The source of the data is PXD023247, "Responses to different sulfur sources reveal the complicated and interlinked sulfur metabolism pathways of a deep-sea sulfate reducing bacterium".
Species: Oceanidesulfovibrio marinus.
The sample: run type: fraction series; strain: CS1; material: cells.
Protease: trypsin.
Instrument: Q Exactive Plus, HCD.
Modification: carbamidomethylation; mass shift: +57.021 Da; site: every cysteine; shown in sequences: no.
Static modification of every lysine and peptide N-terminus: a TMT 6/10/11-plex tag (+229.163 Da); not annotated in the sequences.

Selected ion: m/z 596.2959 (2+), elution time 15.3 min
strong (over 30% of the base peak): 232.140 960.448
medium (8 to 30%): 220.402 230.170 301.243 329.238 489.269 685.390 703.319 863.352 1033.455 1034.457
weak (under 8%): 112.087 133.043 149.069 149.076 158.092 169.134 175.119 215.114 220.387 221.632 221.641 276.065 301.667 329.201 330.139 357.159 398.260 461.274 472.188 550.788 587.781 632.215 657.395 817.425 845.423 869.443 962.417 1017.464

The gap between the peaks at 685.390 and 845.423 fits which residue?
The residue mass of cysteine (C) with carbamidomethylation is 160.031, which matches the gap of 160.033.

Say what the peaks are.
175.119 y1, 232.140 y2, 703.319 y6, 863.352 y7, 329.238 b1, 489.269 b2, 685.390 b4, 845.423 b5, 960.448 b6, 1017.464 b7, 158.092 y1-NH3, 215.114 y2-NH3, 330.139 y3-NH3, 301.243 a1, 461.274 a2, 657.395 a4, 817.425 a5, 587.781 parent-NH3^2, 276.065 internal-CD, 357.159 internal-CPV, 472.188 internal-PVCD, 112.087 immonium R-NH3, 133.043 immonium C(cam), 230.170 tag ion

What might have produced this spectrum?
VCPVCDGR
Confidence: 99%

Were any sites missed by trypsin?
There are none.

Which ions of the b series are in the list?
b1, b2, b4, b5, b6 and b7.